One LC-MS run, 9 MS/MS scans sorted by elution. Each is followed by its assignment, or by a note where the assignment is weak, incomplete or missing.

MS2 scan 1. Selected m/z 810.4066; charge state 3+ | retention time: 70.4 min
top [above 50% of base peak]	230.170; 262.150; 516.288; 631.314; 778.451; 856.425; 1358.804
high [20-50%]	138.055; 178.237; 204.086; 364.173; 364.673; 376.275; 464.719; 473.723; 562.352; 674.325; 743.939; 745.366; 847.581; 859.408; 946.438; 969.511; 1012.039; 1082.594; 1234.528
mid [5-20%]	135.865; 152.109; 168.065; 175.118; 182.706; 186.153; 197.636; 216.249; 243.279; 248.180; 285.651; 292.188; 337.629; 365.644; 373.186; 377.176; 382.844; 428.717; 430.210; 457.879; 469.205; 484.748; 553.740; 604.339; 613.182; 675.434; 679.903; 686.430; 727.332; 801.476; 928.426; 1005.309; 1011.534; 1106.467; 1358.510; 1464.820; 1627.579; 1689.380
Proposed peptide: (tmt)-NTNDANSC(cam)QIIIPQN(deam)QVNR (probable, 95%)
Mods: a TMT 6/10/11-plex tag on the N-terminus, carbamidomethylation on C8 and deamidation on N15; Precursor error: +0.5 ppm; Source protein: Rab GDP dissociation inhibitor (GDI2, A0ABI7Y7N5); Neutral mass: 2428.198 Da
Peak labels:
mz,ion
175.118,y_1
516.288,y_4
631.314,y_5
856.425,y_7
428.717,y_7²⁺
969.511,y_8
1082.594,y_9
674.325,b_4
745.366,b_5
859.408,b_6
946.438,b_7
1106.467,b_8
1234.528,b_9
928.426,b_7-H2O
469.205,PQN(deam)Q internal
230.170,tag ion

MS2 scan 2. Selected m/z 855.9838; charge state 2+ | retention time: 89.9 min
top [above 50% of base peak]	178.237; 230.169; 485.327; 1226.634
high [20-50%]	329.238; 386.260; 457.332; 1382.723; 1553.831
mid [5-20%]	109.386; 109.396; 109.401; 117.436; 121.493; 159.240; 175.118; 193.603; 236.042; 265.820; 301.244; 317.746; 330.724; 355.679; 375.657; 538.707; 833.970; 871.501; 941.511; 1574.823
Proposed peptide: (tmt)-VGVPQ(deam)ETPALTVNR (likely, 80%); alternatively something else (unlikely, 20%)
Neutral mass: 1709.953 Da
Peak labels:
mz,ion
175.118,y_1
871.501,y_8
1226.634,y_11
1382.723,y_13
329.238,b_1
386.260,b_2
485.327,b_3
941.511,b_7
301.244,a_1
457.332,a_3
230.169,tag ion

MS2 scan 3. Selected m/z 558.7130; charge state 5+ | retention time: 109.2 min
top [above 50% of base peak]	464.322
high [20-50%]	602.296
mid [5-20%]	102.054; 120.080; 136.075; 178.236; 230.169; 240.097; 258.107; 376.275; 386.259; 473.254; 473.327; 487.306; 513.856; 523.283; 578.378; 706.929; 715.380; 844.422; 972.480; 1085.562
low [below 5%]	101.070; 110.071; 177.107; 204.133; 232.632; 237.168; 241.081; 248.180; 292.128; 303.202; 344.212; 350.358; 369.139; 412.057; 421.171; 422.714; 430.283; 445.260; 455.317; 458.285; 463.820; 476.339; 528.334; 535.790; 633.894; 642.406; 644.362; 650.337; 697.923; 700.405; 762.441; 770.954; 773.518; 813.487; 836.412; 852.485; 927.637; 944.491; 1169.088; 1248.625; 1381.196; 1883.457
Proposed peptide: (tmt)-NEELEQLYQEQEVPK(tmt)PK(tmt) isolated at M+1 (confident, 99%)
Mods: a TMT 6/10/11-plex tag on the N-terminus, a TMT 6/10/11-plex tag on K15 and a TMT 6/10/11-plex tag on K17; Source protein: pyridoxal 5'-phosphate synthase (PNPO, A0ABI8AJ43); Neutral mass: 2788.529 Da (M+1 peak)
Peak labels:
mz,ion
376.275,y_1
473.327,y_2
237.168,y_2²⁺
927.637,y_4
464.322,y_4²⁺
513.856,y_5²⁺
578.378,y_6²⁺
642.406,y_7²⁺
706.929,y_8²⁺
770.954,y_9²⁺
852.485,y_10²⁺
344.212,b_1
473.254,b_2
602.296,b_3
715.380,b_4
844.422,b_5
972.480,b_6
1085.562,b_7
1248.625,b_8
455.317,y_2-H2O
633.894,y_7-NH3²⁺
697.923,y_8-H2O²⁺
762.441,y_9-NH3²⁺
445.260,a_2
944.491,a_6
240.097,EQ-H2O internal
258.107,EQ internal
292.128,YQ internal
421.171,YQE internal
101.070,immonium Q
102.054,immonium E
136.075,immonium Y
230.169,tag ion

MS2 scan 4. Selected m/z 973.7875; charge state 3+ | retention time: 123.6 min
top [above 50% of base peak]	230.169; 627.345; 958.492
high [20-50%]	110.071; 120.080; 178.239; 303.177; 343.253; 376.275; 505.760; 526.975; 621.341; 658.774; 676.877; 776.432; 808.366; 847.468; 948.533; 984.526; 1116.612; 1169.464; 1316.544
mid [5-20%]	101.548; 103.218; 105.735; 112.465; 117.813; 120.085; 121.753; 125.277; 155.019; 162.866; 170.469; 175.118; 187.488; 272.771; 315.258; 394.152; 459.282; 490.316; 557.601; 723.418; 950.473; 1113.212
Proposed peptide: (tmt)-SC(cam)TTESC(cam)NFVLAM(ox)VDPTQTVEQR isolated at M+1 (probable, 85%); alternatively something else (unlikely, 15%)
Mods: a TMT 6/10/11-plex tag on the N-terminus, carbamidomethylation on C2, carbamidomethylation on C7 and oxidation on M13; Neutral mass: 2918.341 Da (M+1 peak)
Peak labels:
mz,ion
175.118,y_1
303.177,y_2
958.492,y_8
808.366,b_5
1169.464,b_8
1316.544,b_9
120.080,immonium F
230.169,tag ion

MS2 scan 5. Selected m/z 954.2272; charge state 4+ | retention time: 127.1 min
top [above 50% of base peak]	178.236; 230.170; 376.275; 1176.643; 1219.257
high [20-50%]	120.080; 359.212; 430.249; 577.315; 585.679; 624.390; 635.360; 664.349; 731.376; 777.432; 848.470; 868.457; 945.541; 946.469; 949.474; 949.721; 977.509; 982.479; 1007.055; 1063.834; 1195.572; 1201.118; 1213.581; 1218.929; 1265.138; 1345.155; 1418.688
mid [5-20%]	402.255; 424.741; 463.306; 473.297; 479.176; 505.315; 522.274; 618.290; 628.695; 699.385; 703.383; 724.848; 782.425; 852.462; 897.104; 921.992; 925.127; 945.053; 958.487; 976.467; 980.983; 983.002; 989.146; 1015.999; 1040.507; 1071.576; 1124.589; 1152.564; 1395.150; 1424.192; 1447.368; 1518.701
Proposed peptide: (tmt)-EAFSLAEFC(cam)EEEEEEK(tmt)K(tmt)GDEDFTK(tmt) isolated at M+1 (confident, 99%)
Mods: a TMT 6/10/11-plex tag on the N-terminus, carbamidomethylation on C9, a TMT 6/10/11-plex tag on K16, a TMT 6/10/11-plex tag on K17 and a TMT 6/10/11-plex tag on K24; Source protein: Family with sequence similarity 114 member A2 (FAM114A2, A0ABI7X1I5); Neutral mass: 3812.880 Da (M+1 peak)
Peak labels:
mz,ion
376.275,y_1
624.390,y_3
868.457,y_5
1040.507,y_7
699.385,y_8²⁺
585.679,y_9³⁺
628.695,y_10³⁺
1007.055,y_11²⁺
1071.576,y_12²⁺
1265.138,y_15²⁺
1345.155,y_16²⁺
897.104,y_16³⁺
1418.688,y_17²⁺
989.146,y_18³⁺
359.212,b_1
430.249,b_2
577.315,b_3
664.349,b_4
777.432,b_5
848.470,b_6
977.509,b_7
1124.589,b_8
925.127,b_17³⁺
982.479,b_19³⁺
1063.834,b_21³⁺
402.255,a_2
949.474,precursor-H2O⁴⁺
949.721,precursor-NH3⁴⁺
120.080,immonium F
230.170,tag ion

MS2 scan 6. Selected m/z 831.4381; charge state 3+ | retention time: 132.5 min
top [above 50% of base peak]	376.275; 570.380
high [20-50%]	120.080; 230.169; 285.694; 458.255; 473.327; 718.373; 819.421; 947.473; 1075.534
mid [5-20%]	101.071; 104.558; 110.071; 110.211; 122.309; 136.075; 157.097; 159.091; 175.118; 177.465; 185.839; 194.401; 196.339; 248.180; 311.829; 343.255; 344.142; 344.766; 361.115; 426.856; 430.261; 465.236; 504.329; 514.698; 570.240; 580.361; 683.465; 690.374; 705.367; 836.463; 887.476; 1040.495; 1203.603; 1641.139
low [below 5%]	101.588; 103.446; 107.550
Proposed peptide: (tmt)-NNPYTQQQN(deam)GTFWLPPK(tmt) (probable, 85%); alternatively something else (unlikely, 15%)
Mods: a TMT 6/10/11-plex tag on the N-terminus, deamidation on N9 and a TMT 6/10/11-plex tag on K17; Precursor error: +0.9 ppm; Source protein: NAD(+) diphosphatase (NUDT13, A0ABI7ZQ66); Neutral mass: 2491.292 Da
Peak labels:
mz,ion
376.275,y_1
473.327,y_2
570.380,y_3
285.694,y_3²⁺
683.465,y_4
458.255,b_2
718.373,b_4
819.421,b_5
947.473,b_6
1075.534,b_7
1203.603,b_8
430.261,a_2
690.374,a_4
101.071,immonium Q
120.080,immonium F
136.075,immonium Y
159.091,immonium W
230.169,tag ion

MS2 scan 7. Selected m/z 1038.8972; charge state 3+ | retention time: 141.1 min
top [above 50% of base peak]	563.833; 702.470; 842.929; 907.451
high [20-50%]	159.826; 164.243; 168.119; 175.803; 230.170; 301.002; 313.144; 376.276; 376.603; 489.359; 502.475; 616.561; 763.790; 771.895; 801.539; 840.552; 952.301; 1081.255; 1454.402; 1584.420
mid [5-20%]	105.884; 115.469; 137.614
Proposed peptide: (tmt)-K(tmt)NPGVGN(deam)GDDEAAELMQQVNVLK(tmt) (likely, 80%); alternatively (tmt)-K(tmt)N(deam)PGVGNGDDEAAELMQQVNVLK(tmt) (unlikely, 5%)
The peaks do not settle the modification site.
Source protein: End-binding protein 1 (MAPRE1, A0ABI7ZAR0); Neutral mass: 3113.670 Da
Peak labels (best match):
mz,ion
376.276,y_1
489.359,y_2
702.470,y_4
801.539,y_5
563.833,b_7²⁺
771.895,b_11²⁺
842.929,b_13²⁺
907.451,b_14²⁺
230.170,tag ion

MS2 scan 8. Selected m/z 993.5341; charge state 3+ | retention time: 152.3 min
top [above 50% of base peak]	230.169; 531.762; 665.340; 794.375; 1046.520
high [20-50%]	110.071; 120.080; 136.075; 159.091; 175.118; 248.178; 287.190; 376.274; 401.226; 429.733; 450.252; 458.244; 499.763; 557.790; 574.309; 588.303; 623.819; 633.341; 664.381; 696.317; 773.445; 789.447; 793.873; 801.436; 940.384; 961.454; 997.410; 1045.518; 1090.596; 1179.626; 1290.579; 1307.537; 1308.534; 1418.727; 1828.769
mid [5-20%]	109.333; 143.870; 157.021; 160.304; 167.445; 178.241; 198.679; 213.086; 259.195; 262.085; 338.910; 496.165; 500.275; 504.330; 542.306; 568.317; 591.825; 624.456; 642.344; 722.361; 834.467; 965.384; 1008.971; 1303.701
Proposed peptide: (tmt)-YGTLHGGM(ox)IATLVDNVSTLALISTER isolated at M+1 (confident, 99%)
Mods: a TMT 6/10/11-plex tag on the N-terminus and oxidation on M8; Source protein: Thioesterase domain-containing protein (ACOT13, A0ABI7ZDU6); Neutral mass: 2977.580 Da (M+1 peak)
Peak labels:
mz,ion
175.118,y_1
789.447,y_7
1090.596,y_10
1303.701,y_12
1418.727,y_13
450.252,b_2
664.381,b_4
801.436,b_5
401.226,b_5²⁺
429.733,b_6²⁺
458.244,b_7²⁺
531.762,b_8²⁺
588.303,b_9²⁺
623.819,b_10²⁺
665.340,b_11-H2O²⁺
773.445,a_5
262.085,GGM(ox) internal
110.071,immonium H
136.075,immonium Y
230.169,tag ion

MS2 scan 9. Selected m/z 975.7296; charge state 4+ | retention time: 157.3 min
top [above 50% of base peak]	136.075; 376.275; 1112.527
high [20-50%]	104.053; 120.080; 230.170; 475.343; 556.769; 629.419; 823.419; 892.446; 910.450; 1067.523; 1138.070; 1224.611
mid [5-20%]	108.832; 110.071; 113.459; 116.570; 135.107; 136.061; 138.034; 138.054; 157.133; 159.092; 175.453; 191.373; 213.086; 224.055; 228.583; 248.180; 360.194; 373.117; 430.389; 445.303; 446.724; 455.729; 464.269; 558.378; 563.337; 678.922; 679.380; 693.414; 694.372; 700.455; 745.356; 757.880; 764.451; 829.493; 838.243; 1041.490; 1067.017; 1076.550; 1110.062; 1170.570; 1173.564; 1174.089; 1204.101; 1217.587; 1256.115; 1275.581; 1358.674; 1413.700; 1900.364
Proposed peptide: (tmt)-AYVMESMAYLTAGMLDRPGFPDC(cam)SIEAAM(ox)VK(tmt) isolated at M+1 (confident, 99%)
Mods: a TMT 6/10/11-plex tag on the N-terminus, carbamidomethylation on C23, oxidation on M29 and a TMT 6/10/11-plex tag on K31; Source protein: Acyl-CoA dehydrogenase family member 9 (ACAD9, A0ABI7WV24); Neutral mass: 3898.889 Da (M+1 peak)
Peak labels:
mz,ion
376.275,y_1
475.343,y_2
693.414,y_4
764.451,y_5
1256.115,y_21²⁺
464.269,b_2
563.337,b_3
694.372,b_4
823.419,b_5
910.450,b_6
1041.490,b_7
1112.527,b_8
1275.581,b_9
1067.017,b_17²⁺
1217.587,b_20²⁺
558.378,y_3-CH4SO
629.419,y_4-CH4SO
700.455,y_5-CH4SO
829.493,y_6-CH4SO
1067.523,y_17-NH3²⁺
892.446,b_6-H2O
213.086,PD internal
373.117,PDC(cam) internal
104.053,immonium M
120.080,immonium F
136.075,immonium Y
230.170,tag ion

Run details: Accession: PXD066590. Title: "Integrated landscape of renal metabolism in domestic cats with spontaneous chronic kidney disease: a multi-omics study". The sample under study is from Felis catus. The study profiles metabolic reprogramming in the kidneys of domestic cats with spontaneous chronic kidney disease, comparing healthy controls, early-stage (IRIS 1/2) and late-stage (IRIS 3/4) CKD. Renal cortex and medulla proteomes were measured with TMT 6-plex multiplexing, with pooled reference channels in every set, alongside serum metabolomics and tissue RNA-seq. The peptides result from digestion with trypsin. Tandem mass spectra were obtained on Orbitrap Fusion Lumos.